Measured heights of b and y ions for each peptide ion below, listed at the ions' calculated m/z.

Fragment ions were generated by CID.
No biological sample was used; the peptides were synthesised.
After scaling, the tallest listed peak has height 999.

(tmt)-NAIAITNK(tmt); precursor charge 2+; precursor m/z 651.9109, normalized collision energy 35
344.213	306	b1
376.276	360	y1
388.247	27	y5²⁺
415.250	559	b2
480.308	27	y7²⁺
490.319	306	y2
528.334	773	b3
591.366	653	y3
599.371	599	b4
704.450	493	y4
712.456	466	b5
775.488	999	y5
813.503	173	b6
888.572	400	y6
927.546	146	b7
959.609	360	y7

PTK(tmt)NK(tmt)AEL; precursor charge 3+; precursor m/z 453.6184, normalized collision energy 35
199.108	79	b2
261.145	53	y2
278.686	316	b3²⁺
332.182	105	y3
335.708	237	b4²⁺
402.245	53	y5²⁺
514.337	973	b5²⁺
549.855	999	b6²⁺
556.366	368	b3
580.874	710	y6²⁺
614.377	210	b7²⁺
631.398	395	y7²⁺
670.409	26	b4
689.440	79	y4
803.482	79	y5

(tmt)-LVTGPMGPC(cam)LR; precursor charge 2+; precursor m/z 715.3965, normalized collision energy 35
288.203	20	y2
301.658	20	y5²⁺
343.254	609	b1
415.704	50	y7²⁺
442.323	500	b2
444.215	20	y8²⁺
448.234	10	y3
494.739	10	y9²⁺
543.370	320	b3
544.273	70	y10²⁺
545.286	120	y4
600.392	320	b4
602.308	190	y5
697.445	250	b5
733.348	40	y6
828.485	370	b6
830.401	360	y7
885.507	390	b7
887.423	609	y8
982.559	10	b8
988.470	999	y9
1087.539	749	y10
1142.590	90	b9
1255.674	150	b10

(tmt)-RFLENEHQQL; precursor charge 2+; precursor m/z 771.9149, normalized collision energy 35
386.271	40	b1
388.219	10	y3
505.749	10	y8²⁺
509.780	60	b6²⁺
525.278	90	y4
533.340	30	b2
578.309	180	b7²⁺
579.283	20	y9²⁺
642.338	639	b8²⁺
646.424	60	b3
654.321	30	y5
706.368	999	b9²⁺
775.466	40	b4
889.509	50	b5
897.406	30	y7
1018.552	180	b6
1155.611	170	b7
1157.559	30	y9
1283.669	50	b8

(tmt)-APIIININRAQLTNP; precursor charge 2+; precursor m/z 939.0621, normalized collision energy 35
301.207	130	b1
398.260	10	b2
511.344	90	b3
617.895	40	b9²⁺
624.428	150	b4
653.414	30	b10²⁺
717.443	180	b11²⁺
737.512	90	b5
773.985	210	b12²⁺
788.962	20	y14²⁺
799.442	30	y7
824.509	420	b13²⁺
851.555	90	b6
881.530	999	b14²⁺
913.485	110	y8
964.639	60	b7
1026.569	60	y9
1078.682	20	b8
1140.612	140	y10
1234.783	20	b9
1253.696	140	y11
1305.820	20	b10
1366.780	70	y12
1433.879	50	b11
1479.864	30	y13
1546.963	30	b12
1576.917	440	y14
1648.011	80	b13

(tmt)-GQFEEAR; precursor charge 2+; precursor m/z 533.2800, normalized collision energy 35
175.119	100	y1
246.156	609	y2
287.192	20	b1
375.199	130	y3
415.250	70	b2
504.241	60	y4
562.319	80	b3
651.310	30	y5
691.361	380	b4
820.404	999	b5
891.441	190	b6

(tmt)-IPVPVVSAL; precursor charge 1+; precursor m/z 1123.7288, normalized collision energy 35
343.254	230	b1
389.239	20	y4
440.307	80	b2
539.375	799	b3
585.361	599	y6
636.428	30	b4
684.429	10	y7
735.497	659	b5
781.482	999	y8
834.565	729	b6
921.597	410	b7
992.634	589	b8

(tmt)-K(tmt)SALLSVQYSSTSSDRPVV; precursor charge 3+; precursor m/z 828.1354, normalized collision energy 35
294.218	21	b1²⁺
314.207	31	y3
337.734	41	b2²⁺
373.252	144	b3²⁺
429.794	340	b4²⁺
430.727	31	y8²⁺
470.309	185	y4
486.336	463	b5²⁺
517.759	10	y10²⁺
529.852	742	b6²⁺
579.387	288	b7²⁺
585.336	62	y5
587.428	237	b1
599.291	21	y11²⁺
643.416	999	b8²⁺
663.320	10	y12²⁺
672.367	216	y6
674.460	51	b2
712.854	41	y13²⁺
724.948	680	b9²⁺
745.497	196	b3
756.370	62	y14²⁺
759.400	535	y7
768.464	525	b10²⁺
811.980	82	b11²⁺
812.912	72	y15²⁺
858.581	93	b4
860.447	401	y8
862.503	113	b12²⁺
904.973	10	y17²⁺
906.019	72	b13²⁺
947.479	422	y9
948.489	165	y18²⁺
949.535	124	b14²⁺
971.665	124	b5
1007.049	309	b15²⁺
1034.511	669	y10
1058.697	134	b6
1085.099	340	b16²⁺
1157.766	113	b7
1183.160	21	b18²⁺
1197.575	515	y11
1285.824	62	b8
1325.633	257	y12
1424.702	51	y13
1511.734	72	y14
1624.818	21	y15

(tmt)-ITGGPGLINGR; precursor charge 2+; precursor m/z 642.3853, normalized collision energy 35
232.140	20	y2
315.190	260	y6²⁺
343.254	450	b1
346.183	30	y3
444.302	160	b2
459.267	100	y4
471.262	20	y10²⁺
501.323	90	b3
558.345	220	b4
572.352	40	y5
712.419	180	b6
726.426	170	y7
783.447	170	y8
825.503	370	b7
840.469	360	y9
938.587	220	b8
941.516	999	y10
1052.630	100	b9
1109.652	80	b10

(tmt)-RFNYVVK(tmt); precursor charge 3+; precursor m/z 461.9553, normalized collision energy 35
193.639	40	b1²⁺
267.173	20	b2²⁺
287.710	10	y3²⁺
324.195	170	b3²⁺
369.242	30	y4²⁺
376.276	509	y1
386.271	70	b1
405.727	320	b4²⁺
426.263	80	y5²⁺
455.261	310	b5²⁺
475.344	999	y2
504.795	180	b6²⁺
533.340	20	b2
574.413	260	y3
647.383	20	b3
737.476	60	y4
810.446	50	b4
851.519	20	y5
909.514	60	b5
998.587	10	y6
1008.583	50	b6

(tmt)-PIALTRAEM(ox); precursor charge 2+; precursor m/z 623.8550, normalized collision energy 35
312.145	10	y5²⁺
366.133	10	y3
440.307	100	b2
441.292	170	b6²⁺
476.811	40	b7²⁺
511.344	200	b3
522.234	30	y4
541.332	999	b8²⁺
725.476	60	b5
736.366	80	y6
807.403	90	y7
920.487	30	y8
952.614	20	b7
1081.657	50	b8

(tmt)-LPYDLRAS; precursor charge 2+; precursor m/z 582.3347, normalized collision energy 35
343.254	160	b1
411.211	20	y7²⁺
446.272	969	y4
494.295	120	b6²⁺
529.813	50	b7²⁺
561.299	50	y5
603.370	20	b3
718.397	999	b4
821.415	240	y7
831.481	20	b5